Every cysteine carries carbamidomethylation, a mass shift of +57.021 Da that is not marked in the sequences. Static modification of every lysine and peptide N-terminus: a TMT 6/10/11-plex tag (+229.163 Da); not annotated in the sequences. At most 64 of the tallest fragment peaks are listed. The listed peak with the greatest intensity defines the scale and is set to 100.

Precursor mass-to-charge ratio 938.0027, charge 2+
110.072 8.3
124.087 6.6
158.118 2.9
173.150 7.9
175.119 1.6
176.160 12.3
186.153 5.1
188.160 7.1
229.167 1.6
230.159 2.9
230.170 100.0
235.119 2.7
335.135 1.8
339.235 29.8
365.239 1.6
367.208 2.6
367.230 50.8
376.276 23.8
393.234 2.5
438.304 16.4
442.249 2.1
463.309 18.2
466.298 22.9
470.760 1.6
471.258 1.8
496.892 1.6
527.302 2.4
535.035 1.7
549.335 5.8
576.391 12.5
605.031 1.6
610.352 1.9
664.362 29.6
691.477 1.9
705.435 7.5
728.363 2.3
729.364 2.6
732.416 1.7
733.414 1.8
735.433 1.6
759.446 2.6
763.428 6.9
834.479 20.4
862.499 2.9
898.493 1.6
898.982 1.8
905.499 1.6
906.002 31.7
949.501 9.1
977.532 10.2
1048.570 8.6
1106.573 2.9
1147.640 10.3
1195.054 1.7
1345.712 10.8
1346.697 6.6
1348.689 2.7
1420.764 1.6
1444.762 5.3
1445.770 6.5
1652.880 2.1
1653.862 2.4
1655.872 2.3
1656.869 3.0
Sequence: HVM[+15.9949]DVVDEELSK 99%
Calculated mass: 1873.9861 Da
Precursor mass error: +2.5 ppm
Share of listed intensity explained: 78%
Source protein: Lon protease homolog, mitochondrial (Lonp1, Q8CGK3)
Residues: 422-433
Species: Mus musculus
Order not fixed by the main ion series: M3-D4
Peak assignments:
376.28  y1 +K
463.31  y2 +S
576.39  y3 +L
705.44  y4 +E
834.48  y5 +E
949.50  y6 +D
1048.57  y7 +V
1147.64  y8 +V
367.23  b1 +H
466.30  b2 +V
728.36  b4 +M[+15.9949]D
1345.71  y10-CH4SO
549.34  b3-CH4SO
664.36  b4-CH4SO
763.43  b5-CH4SO
862.50  b6-CH4SO
977.53  b7-CH4SO
1106.57  b8-CH4SO
1348.69  b10-CH4SO
339.24  a1
438.30  a2
906.00  p-CH4SO^2
110.07  Imm-H
230.17  cleaved tag

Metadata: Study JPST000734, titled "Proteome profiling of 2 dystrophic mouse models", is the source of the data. The sample under study is from Mus musculus. The digestion used trypsin. The instrument in this experiment was Q Exactive; ions were fragmented by HCD.